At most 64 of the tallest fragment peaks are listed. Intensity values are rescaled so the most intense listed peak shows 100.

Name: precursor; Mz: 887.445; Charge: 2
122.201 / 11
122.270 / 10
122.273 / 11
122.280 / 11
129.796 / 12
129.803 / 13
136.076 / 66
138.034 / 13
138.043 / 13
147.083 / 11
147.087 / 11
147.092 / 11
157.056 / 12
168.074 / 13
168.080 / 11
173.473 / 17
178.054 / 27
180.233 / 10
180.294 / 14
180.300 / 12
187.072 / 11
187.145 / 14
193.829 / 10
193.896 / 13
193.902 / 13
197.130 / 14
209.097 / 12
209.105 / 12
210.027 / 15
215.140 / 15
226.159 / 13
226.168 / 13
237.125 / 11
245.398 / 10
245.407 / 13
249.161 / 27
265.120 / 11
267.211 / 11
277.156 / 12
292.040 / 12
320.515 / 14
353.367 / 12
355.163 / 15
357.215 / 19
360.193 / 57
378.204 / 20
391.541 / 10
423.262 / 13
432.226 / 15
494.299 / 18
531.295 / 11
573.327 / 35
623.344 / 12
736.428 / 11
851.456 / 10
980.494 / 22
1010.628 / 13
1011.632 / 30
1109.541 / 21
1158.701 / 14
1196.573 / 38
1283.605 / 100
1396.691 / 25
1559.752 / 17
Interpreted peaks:
y3 423.262
y4 494.299
y5 623.344
y6 736.428
y7 851.456
y8 980.494
y9 1109.541
y10 1196.573
y11 1283.605
y12 1396.691
y13 1559.752
b2 215.140
b3 378.204
b2-H2O 197.130
b3-H2O 360.193
a2 187.145
int TY-CO 237.125
int YL-CO 249.161
int TY 265.120
int YL 277.156
imm(Y) 136.076
Leading candidate: ITYLSSEEDLEAYIK
Reliability: 99%
Runners-up: n/a
Modified residues: none
Formula: C80H124N16O29
Intensity explained: 48%
Cleavages seen: 11 of 14
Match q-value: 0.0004
Neutral mass: 1772.875 Da
Residues whose order the peaks leave open: I1-T2, Y13-K15

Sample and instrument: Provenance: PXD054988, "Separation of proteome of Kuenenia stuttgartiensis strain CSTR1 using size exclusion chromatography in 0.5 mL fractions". Organism(s): Candidatus Kuenenia stuttgartensis. Experimental condition: run type: fraction series; strain: CSTR1; material: cell extract; extract: size exclusion fraction F4 (0.5 mL); fraction: F4. Digested with trypsin. Mass spectrometer: Orbitrap Fusion. Fragmentation method: HCD.